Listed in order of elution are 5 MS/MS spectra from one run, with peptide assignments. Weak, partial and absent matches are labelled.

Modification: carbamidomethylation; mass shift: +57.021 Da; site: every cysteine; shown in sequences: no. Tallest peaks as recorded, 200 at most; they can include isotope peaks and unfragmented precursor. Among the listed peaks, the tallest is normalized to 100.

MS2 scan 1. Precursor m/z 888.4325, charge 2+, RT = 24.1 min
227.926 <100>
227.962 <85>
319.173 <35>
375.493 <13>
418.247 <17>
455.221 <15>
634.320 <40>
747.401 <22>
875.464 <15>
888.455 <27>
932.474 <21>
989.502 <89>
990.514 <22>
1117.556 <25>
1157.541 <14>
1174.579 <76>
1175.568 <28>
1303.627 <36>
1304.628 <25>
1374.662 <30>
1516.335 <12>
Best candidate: VGSGTAEGQGGQLSEVSGR
Assignment confidence: 99%
Theoretical neutral mass: 1774.8446 Da
Matched intensity: 65%
Interpreted peaks: y3 at 319.173; y4 at 418.247; y6 at 634.320; y7 at 747.401; y8 at 875.464; y9 at 932.474; y10 at 989.502; y11 at 1117.556; y12 at 1174.579; y13 at 1303.627; y14 at 1374.662; y12-NH3 at 1157.541; b6-H2O at 455.221; y10 13C at 990.514; y13 13C at 1304.628

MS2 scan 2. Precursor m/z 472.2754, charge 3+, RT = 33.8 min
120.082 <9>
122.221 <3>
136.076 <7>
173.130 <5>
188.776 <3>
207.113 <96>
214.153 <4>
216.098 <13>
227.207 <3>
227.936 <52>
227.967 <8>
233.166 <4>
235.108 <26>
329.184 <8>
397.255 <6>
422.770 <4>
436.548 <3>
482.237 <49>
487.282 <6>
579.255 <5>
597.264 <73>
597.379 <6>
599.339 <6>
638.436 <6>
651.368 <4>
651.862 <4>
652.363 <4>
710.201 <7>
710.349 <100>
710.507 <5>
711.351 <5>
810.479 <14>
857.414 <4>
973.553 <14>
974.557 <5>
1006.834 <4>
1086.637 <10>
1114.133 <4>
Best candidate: ISQLYGDLKHLK
Assignment confidence: 90%
Theoretical neutral mass: 1413.7980 Da
Matched intensity: 15%
Interpreted peaks: y3 at 397.255; y5 at 638.436; y7 at 810.479; y8 at 973.553; y8 2+ at 487.282; y9 at 1086.637; y11 2+ at 651.368; b3 at 329.184; y10-NH3 2+ at 599.339; a2 at 173.130; Imm-Y at 136.076; y8 13C at 974.557

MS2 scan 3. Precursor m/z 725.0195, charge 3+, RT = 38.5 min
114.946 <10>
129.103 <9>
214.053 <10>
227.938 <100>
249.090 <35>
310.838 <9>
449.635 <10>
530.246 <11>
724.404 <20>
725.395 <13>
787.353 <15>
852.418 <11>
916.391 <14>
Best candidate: TM[+15.9949]VQSPSGVILQEAADM[+15.9949]HAR
Assignment confidence: 60%
Interpreted peaks: y4 at 530.246; y7 at 787.353; y8 at 916.391; b2 at 249.090

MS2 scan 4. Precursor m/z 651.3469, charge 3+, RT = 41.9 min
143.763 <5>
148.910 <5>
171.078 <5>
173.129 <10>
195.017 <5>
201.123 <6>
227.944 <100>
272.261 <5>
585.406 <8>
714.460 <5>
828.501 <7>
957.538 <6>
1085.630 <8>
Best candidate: SLM[+15.9949]EQYVKENEALLLR
Assignment confidence: 90%
Theoretical neutral mass: 1951.0085 Da
Matched intensity: 28%
Interpreted peaks: y5 at 585.406; y6 at 714.460; y7 at 828.501; y8 at 957.538; y9 at 1085.630; b2 at 201.123; a2 at 173.129

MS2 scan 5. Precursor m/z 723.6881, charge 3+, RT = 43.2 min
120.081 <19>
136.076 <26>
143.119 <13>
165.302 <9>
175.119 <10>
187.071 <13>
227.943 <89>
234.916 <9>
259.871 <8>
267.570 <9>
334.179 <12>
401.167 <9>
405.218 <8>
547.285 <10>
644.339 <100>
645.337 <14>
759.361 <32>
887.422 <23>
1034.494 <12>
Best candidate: GLYAAETITTNFQDPTAAER
Assignment confidence: 90%
Theoretical neutral mass: 2168.0386 Da
Matched intensity: 65%
Interpreted peaks: y1 at 175.119; y5 at 547.285; y6 at 644.339; y7 at 759.361; y8 at 887.422; y9 at 1034.494; b3 at 334.179; b4 at 405.218; a2 at 143.119; Imm-F at 120.081; Imm-Y at 136.076; y6 13C at 645.337

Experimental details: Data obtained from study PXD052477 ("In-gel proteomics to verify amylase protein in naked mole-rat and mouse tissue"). Species listed for the study: Mus musculus and Heterocephalus glaber. Sample conditions: extract: in-gel tryptic digest. Peptides were produced with trypsin as the protease. Instrument and fragmentation method: Orbitrap Exploris 480, HCD.